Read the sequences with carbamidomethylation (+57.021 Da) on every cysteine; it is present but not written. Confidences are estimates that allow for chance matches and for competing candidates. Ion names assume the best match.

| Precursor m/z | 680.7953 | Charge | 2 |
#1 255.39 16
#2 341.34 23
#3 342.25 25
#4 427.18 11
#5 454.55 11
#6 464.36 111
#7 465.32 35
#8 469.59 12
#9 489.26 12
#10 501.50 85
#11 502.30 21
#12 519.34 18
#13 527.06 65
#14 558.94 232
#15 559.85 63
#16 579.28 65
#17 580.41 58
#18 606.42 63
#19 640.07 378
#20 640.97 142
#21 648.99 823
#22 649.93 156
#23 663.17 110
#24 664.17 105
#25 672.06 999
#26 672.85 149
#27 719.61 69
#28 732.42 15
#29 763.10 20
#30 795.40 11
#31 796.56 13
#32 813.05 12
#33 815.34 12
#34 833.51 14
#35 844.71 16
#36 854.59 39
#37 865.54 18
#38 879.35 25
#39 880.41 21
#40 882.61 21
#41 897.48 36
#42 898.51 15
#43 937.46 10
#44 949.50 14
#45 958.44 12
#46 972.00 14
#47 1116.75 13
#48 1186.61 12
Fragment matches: {"464.36": "y(4)", "579.28": "y(5) +D", "854.59": "y(7) +FK", "501.50": "y(8)^2 +M(+15.99)", "558.94": "y(9)^2 +D", "897.48": "b(7)", "342.25": "b(3)-H2O", "879.35": "b(7)-H2O", "672.06": "p-H2O^2", "465.32": "y(4) 13C", "898.51": "b(7) 13C"}
Candidates:
1. EDDM(+15.99)FKDFAAR, probability 99%
PTMs: oxidation on M4 | Chemical formula: C58H85N15O21S | Mass error: -0.3 ppm | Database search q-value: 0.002 | From protein: Liprin-beta-1 (PPFIBP1, Q86W92)

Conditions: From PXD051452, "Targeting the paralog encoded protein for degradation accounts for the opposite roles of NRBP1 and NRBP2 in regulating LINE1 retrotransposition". Sample species: Homo sapiens. The sample: strain: MCF-7; material: cells; extract: immunoprecipitate, in-gel trypsin digest. The digesting enzyme was trypsin. Fragments were measured at unit resolution, so match them within 0.5 m/z.